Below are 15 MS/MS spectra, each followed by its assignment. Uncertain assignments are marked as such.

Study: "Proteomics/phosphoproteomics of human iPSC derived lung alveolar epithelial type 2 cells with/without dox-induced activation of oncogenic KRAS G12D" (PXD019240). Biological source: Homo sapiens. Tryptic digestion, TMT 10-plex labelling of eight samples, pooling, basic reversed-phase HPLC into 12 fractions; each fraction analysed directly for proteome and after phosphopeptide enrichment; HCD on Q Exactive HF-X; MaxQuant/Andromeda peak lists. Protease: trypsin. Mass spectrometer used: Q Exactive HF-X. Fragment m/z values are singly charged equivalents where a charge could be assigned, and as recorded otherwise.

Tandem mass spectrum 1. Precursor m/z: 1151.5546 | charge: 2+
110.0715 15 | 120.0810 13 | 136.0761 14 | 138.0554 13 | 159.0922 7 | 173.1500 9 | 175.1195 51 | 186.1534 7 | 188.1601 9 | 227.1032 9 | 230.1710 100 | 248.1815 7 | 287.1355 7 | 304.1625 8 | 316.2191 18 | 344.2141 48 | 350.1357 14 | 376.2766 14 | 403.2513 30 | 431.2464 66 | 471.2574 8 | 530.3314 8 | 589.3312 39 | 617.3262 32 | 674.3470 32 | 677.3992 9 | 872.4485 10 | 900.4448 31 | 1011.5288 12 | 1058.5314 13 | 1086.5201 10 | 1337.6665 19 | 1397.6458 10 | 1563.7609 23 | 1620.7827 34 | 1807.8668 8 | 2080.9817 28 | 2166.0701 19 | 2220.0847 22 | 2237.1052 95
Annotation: y(1) = 175.1195; y(2) = 304.1625; y(4) = 530.3314; y(5) = 677.3992; y(8) = 1011.5288; b(1) = 344.2141; b(2) = 431.2464; b(3) = 617.3262; b(4) = 674.3470; b(6) = 900.4448; b(7) = 1086.5201; y(2)-NH3 = 287.1355; y(11)-CH4SO = 1337.6665; y(13)-CH4SO = 1563.7609; y(14)-CH4SO = 1620.7827; b(11)-CH4SO = 1397.6458; a(1) = 316.2191; a(2) = 403.2513; a(3) = 589.3312; a(6) = 872.4485; a(7) = 1058.5314; PQ(deam) internal = 227.1032; Imm-F = 120.0810; Imm-Y = 136.0761; Imm-W = 159.0922; whole tag = 230.1710
Shortlist: {"(tmt)-NSWGPQ(deam)WGM(ox)NGYFLIER at M+1": "90%"}
Molecular formula: C103[13C]4H150N25[15N]O29S
Protein: Pro-cathepsin H (CTSH, P09668)

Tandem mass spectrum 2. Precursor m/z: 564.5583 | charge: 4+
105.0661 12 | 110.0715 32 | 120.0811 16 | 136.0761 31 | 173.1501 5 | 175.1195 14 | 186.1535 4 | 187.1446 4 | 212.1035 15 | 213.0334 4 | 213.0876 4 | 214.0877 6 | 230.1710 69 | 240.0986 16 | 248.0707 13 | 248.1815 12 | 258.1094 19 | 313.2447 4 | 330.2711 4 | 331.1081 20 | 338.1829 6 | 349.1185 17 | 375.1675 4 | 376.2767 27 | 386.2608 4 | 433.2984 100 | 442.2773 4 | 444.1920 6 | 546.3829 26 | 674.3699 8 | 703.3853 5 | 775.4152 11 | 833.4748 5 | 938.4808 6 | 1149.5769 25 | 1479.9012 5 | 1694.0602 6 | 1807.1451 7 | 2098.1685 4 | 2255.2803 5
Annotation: y(1) = 376.2767; y(2) = 433.2984; y(3) = 546.3829; b(2) = 248.0707; b(3) = 349.1185; b(3)-H2O = 331.1081; b(4)-H2O = 444.1920; PN internal = 212.1035; C(cam)TL internal = 375.1675; PNYTK(tmt) internal = 833.4748; Imm-Y = 136.0761; whole tag = 230.1710
Shortlist: {"SC(cam)TLPNYTK(tmt)GSGDVLGK(tmt)": "90%"}
Molecular formula: C92[13C]8H165N23[15N]2O31S
Mass error: +0.3 ppm
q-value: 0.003
Protein: Structural maintenance of chromosomes flexible hinge domain-containing protein 1 (SMCHD1, A6NHR9)

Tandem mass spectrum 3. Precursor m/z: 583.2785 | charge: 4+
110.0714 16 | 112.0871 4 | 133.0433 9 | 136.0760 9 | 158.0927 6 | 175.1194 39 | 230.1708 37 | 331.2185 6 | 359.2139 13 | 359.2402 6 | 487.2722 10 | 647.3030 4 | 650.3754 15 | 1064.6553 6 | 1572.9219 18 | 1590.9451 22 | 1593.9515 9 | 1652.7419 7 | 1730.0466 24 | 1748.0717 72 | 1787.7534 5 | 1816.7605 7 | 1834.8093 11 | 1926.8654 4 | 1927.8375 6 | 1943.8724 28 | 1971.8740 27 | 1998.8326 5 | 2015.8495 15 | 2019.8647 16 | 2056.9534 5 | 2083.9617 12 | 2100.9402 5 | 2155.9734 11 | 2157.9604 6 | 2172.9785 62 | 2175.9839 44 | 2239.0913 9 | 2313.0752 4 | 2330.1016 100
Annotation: none
Shortlist: not identified

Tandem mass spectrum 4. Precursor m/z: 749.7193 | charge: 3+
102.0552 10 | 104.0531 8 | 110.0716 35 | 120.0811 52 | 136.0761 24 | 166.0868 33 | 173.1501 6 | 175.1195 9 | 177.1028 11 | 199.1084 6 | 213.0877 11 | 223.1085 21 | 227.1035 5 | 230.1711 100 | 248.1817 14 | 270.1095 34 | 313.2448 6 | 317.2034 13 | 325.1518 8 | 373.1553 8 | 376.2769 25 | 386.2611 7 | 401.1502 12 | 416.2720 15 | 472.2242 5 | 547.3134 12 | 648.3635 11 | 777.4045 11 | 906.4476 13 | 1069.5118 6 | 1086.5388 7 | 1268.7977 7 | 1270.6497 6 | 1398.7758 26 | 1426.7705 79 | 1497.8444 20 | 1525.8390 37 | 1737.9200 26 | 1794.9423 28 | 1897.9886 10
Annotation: y(1) = 166.0868; y(2) = 223.1085; b(1) = 317.2034; b(2) = 416.2720; b(3) = 547.3134; b(4) = 648.3635; b(5) = 777.4045; b(6) = 906.4476; b(7) = 1069.5118; b(8) = 1426.7705; b(9) = 1525.8390; b(11) = 1737.9200; b(12) = 1794.9423; a(8) = 1398.7758; a(9) = 1497.8444; PD internal = 213.0877; PDG internal = 270.1095; PDGM internal = 401.1502; Imm-E = 102.0552; Imm-M = 104.0531; Imm-F = 120.0811; Imm-Y = 136.0761; whole tag = 230.1711
Shortlist: {"(tmt)-SVMTEEYK(tmt)VPDGMVGF": "99%"}
Molecular formula: C95[13C]8H161N19[15N]2O30S2
Mass error: -0.4 ppm
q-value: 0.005
Protein: Far upstream element-binding protein 1 (FUBP1, Q96AE4)

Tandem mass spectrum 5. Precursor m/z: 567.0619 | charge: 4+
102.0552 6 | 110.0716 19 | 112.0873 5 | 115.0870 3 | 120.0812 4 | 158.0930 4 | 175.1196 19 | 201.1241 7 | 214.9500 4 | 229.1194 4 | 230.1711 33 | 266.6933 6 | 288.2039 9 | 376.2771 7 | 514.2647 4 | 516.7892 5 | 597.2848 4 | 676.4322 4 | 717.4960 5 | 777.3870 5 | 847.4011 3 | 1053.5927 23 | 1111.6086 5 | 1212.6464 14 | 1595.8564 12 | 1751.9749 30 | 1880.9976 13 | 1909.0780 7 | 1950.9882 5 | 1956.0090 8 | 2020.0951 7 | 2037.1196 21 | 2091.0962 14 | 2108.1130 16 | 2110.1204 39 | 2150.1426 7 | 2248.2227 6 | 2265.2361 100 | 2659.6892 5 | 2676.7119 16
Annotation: y(1) = 175.1196; y(4) = 676.4322; y(7) = 1053.5927; y(11) = 1751.9749; y(13) = 2037.1196; b(2) = 229.1194; b(4) = 514.2647; b(8) = 1212.6464; y(1)-NH3 = 158.0930; y(13)-NH3 = 2020.0951; a(2) = 201.1241; precursor = 2265.2361; Imm-E = 102.0552; Imm-R-NH3 = 112.0873; Imm-F = 120.0812; whole tag = 230.1711
Shortlist: {"VEERPEK(tmt)DFTEK(tmt)GSR": "80%", "something else": "20%"}

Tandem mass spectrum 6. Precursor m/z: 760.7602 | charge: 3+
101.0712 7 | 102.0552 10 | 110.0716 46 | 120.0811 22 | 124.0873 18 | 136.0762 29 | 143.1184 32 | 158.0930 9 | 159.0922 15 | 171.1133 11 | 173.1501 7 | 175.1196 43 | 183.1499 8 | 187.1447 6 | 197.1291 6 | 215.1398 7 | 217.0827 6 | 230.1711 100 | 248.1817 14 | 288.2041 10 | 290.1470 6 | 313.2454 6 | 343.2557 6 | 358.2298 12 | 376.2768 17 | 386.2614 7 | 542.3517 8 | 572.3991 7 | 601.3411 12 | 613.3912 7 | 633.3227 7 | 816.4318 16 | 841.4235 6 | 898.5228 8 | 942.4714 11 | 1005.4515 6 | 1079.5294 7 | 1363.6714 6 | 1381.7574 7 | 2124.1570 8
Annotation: y(1) = 175.1196; y(2) = 290.1470; y(9) = 1381.7574; b(1) = 358.2298; b(3) = 542.3517; b(4) = 613.3912; b(7) = 898.5228; y(1)-NH3 = 158.0930; Imm-Q = 101.0712; Imm-E = 102.0552; Imm-Y = 136.0762; whole tag = 230.1711
Shortlist: {"(tmt)-QLAALGDILSK(tmt)YEEDR at M+1": "90%"}
Molecular formula: C95[13C]8H169N23[15N]2O32
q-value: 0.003
Protein: Rho guanine nucleotide exchange factor 11 (ARHGEF11, O15085)

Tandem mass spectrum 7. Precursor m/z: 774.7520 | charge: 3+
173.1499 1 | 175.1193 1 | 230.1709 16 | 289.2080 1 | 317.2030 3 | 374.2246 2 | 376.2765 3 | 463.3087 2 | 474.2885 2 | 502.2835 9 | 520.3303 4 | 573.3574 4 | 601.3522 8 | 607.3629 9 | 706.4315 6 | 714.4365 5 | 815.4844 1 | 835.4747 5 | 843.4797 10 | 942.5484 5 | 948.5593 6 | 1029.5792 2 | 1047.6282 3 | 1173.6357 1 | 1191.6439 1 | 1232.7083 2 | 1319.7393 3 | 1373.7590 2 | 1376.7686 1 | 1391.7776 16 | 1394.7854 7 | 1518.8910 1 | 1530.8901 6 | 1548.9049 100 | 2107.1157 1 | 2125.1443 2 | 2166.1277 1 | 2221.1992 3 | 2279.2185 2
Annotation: y(1) = 175.1193; y(17) = 2221.1992; y(16)-NH3 = 2107.1157; whole tag = 230.1709
Shortlist: {"TPSNELYK(tmt)PLRAEGTNFR": "60%", "something else": "40%"}

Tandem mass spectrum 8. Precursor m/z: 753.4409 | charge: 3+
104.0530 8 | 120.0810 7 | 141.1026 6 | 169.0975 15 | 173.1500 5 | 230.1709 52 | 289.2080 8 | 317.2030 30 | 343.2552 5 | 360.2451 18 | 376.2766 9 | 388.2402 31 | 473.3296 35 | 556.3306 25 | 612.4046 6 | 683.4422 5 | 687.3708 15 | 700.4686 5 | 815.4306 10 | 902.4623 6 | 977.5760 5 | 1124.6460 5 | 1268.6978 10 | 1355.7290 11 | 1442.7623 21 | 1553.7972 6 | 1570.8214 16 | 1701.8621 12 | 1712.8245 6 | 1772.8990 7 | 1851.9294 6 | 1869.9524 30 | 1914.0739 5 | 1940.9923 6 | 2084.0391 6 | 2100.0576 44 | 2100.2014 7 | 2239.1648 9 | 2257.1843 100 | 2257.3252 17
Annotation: y(1) = 376.2766; b(1) = 317.2030; a(1) = 289.2080; whole tag = 230.1709
Shortlist: {"(tmt)-SHSTK(tmt)SPARTQSPGK(tmt) at M+2": "25%", "(tmt)-IHVELSEK(tmt)GEATQ(deam)K(tmt) at M+1": "10%", "something else": "65%"}

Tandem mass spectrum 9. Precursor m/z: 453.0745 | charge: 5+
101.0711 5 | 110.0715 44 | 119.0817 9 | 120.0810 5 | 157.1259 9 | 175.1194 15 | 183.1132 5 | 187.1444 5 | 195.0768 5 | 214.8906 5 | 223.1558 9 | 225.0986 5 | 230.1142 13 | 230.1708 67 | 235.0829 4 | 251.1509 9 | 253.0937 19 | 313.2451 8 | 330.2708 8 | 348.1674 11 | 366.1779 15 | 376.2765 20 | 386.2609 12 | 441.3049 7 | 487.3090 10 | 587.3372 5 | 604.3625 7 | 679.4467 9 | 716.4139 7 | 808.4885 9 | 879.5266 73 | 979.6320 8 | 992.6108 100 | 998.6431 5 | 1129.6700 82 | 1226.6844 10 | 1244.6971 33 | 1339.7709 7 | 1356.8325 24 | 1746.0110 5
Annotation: y(1) = 376.2765; y(3) = 604.3625; b(2) = 230.1142; b(4) = 716.4139; y(3)-NH3 = 587.3372; Imm-Q = 101.0711; whole tag = 230.1708
Shortlist: {"TQEK(tmt)EQIK(tmt)TLNNK(tmt)": "80%", "something else": "20%"}

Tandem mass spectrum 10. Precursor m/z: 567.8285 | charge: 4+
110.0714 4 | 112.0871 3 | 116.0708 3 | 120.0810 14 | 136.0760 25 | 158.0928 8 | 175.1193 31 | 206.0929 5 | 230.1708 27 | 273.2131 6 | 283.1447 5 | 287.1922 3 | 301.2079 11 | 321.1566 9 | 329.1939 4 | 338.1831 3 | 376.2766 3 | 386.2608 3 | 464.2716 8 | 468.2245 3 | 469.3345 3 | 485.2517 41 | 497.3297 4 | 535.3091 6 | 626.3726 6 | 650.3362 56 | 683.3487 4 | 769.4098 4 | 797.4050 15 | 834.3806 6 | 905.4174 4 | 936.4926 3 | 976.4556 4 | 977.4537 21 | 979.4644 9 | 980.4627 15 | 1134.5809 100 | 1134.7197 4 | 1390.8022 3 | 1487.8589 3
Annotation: y(1) = 175.1193; y(3) = 329.1939; y(6) = 683.3487; y(9) = 936.4926; y(11) = 1390.8022; y(11)^3 = 464.2716; y(12) = 1487.8589; b(1) = 287.1922; b(3) = 497.3297; b(4) = 626.3726; y(1)-NH3 = 158.0928; a(3) = 469.3345; Imm-R-NH3 = 112.0871; whole tag = 230.1708
Shortlist: {"(tmt)-GPLEPGPPK(tmt)PGVPQEPGR at M+1": "99%"}
Molecular formula: C97[13C]8H169N25[15N]2O28
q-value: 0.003
Protein: RanBP-type and C3HC4-type zinc finger-containing protein 1 (RBCK1, Q9BYM8)

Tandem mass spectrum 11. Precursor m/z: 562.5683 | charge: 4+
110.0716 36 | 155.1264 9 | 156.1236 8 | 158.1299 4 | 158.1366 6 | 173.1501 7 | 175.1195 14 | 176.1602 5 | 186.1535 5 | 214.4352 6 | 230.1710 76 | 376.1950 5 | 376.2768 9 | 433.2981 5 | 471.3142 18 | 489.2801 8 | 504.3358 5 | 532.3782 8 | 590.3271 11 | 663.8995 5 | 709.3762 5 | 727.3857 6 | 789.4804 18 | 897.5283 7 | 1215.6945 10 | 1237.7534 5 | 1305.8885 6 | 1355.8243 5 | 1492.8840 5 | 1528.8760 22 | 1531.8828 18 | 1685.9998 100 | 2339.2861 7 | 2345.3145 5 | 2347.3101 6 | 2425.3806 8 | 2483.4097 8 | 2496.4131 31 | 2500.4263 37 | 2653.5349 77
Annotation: y(1) = 175.1195; y(4) = 376.1950; y(5) = 489.2801; y(6) = 590.3271; y(7) = 727.3857; y(7)-H2O = 709.3762; Imm-H = 110.0716; whole tag = 230.1710
Shortlist: {"(tmt)-GLGK(succ)GHK(tmt)FHHTIGGSR": "35%", "something else": "65%"}

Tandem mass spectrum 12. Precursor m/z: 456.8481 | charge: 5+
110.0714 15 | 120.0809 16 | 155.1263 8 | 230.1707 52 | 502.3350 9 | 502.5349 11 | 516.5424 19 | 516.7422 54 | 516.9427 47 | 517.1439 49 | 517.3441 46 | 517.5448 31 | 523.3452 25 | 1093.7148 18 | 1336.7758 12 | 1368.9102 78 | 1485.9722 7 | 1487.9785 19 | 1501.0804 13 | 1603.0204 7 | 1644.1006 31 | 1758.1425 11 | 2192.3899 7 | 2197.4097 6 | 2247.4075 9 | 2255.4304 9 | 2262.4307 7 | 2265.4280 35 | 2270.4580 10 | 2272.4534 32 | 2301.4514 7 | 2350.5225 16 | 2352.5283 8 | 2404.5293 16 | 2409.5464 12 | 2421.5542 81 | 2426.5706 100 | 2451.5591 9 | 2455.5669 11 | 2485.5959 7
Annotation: b(8) = 1336.7758; Imm-H = 110.0714; Imm-F = 120.0809; whole tag = 230.1707
Shortlist: {"(tmt)-VQVHK(tmt)NGDHFSYFSR at M+1": "40%", "something else": "60%"}

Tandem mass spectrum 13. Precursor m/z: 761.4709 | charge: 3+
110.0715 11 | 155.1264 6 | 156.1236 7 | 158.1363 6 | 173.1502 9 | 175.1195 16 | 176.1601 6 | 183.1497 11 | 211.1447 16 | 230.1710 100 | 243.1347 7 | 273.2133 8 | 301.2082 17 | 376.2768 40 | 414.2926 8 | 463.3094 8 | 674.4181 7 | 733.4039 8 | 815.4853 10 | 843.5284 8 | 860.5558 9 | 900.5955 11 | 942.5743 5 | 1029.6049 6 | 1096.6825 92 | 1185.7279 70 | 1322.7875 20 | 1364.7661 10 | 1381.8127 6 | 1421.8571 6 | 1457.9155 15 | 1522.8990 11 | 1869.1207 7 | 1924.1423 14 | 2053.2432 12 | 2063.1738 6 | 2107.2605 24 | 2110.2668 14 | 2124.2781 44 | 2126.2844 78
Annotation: y(1) = 376.2768; y(5) = 860.5558; y(7) = 1096.6825; y(10) = 1381.8127; b(1) = 301.2082; b(2) = 414.2926; b(4) = 900.5955; b(7) = 1185.7279; b(8) = 1322.7875; b(9) = 1421.8571; b(10) = 1522.8990; y(5)-NH3 = 843.5284; a(1) = 273.2133; EL internal = 243.1347; Imm-H = 110.0715; whole tag = 230.1710
Shortlist: {"(tmt)-AIK(tmt)ELGDHVTNLRK(tmt) at M+1": "99%"}
Molecular formula: C93[13C]12H180N25[15N]3O27
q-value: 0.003
Protein: Ferritin heavy chain (FTH1, P02794)

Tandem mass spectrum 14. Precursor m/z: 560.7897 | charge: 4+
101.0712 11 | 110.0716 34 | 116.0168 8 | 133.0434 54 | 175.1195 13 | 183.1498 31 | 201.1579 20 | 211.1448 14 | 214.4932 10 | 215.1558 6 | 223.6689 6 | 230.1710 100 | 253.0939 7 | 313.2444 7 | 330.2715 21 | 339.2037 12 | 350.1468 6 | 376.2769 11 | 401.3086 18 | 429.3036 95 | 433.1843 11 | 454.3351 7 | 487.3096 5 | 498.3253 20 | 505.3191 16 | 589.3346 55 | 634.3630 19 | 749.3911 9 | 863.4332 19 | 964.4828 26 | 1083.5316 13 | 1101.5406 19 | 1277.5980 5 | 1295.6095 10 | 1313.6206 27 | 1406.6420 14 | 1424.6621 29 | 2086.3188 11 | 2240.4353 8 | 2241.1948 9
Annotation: y(2) = 505.3191; y(3) = 634.3630; y(4) = 749.3911; y(5) = 863.4332; y(6) = 964.4828; y(7) = 1101.5406; y(9) = 1313.6206; b(2) = 429.3036; b(2)^2 = 215.1558; b(3) = 589.3346; y(2)-H2O = 487.3096; y(7)-H2O = 1083.5316; y(9)-H2O = 1295.6095; y(10)-NH3 = 1424.6621; a(1) = 330.2715; a(2) = 401.3086; PL-CO internal = 183.1498; PL internal = 211.1448; DH internal = 253.0939; PLQ internal = 339.2037; PDH internal = 350.1468; Imm-Q = 101.0712; Imm-H = 110.0716; Imm-C(cam) = 133.0434; whole tag = 230.1710
Shortlist: {"K(tmt)AC(cam)PLQPDHTNDEK(tmt)E": "60%", "(tmt)-KAC(cam)PLQPDHTNDEK(tmt)E": "35%"}
Protein: PCNA-associated factor (PCLAF, Q15004)

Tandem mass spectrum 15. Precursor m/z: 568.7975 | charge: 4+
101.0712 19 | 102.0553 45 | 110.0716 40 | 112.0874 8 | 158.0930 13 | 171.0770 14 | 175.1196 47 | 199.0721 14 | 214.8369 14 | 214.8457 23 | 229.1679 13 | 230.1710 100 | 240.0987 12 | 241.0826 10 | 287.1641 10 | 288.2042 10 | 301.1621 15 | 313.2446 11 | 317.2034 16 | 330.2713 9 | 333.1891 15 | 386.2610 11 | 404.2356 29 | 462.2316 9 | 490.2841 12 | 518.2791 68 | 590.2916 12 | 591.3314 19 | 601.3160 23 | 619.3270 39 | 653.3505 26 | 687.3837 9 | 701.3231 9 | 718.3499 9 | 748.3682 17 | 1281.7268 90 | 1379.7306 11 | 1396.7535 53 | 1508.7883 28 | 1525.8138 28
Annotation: y(1) = 175.1196; y(2) = 288.2042; y(5) = 653.3505; y(9) = 1281.7268; y(10) = 1396.7535; b(1) = 317.2034; b(2) = 404.2356; b(3) = 518.2791; b(4) = 619.3270; b(5) = 748.3682; y(1)-NH3 = 158.0930; y(10)-NH3 = 1379.7306; b(4)-H2O = 601.3160; a(3) = 490.2841; a(4) = 591.3314; Imm-Q = 101.0712; Imm-E = 102.0553; Imm-H = 110.0716; Imm-R-NH3 = 112.0874; whole tag = 230.1710
Shortlist: {"(tmt)-SSNTEQN(deam)GVK(tmt)DNNHLR": "90%"}
Molecular formula: C87[13C]8H156N28[15N]2O34
Mass error: -0.0 ppm
Protein: Tudor domain-containing protein 3 (TDRD3, Q9H7E2)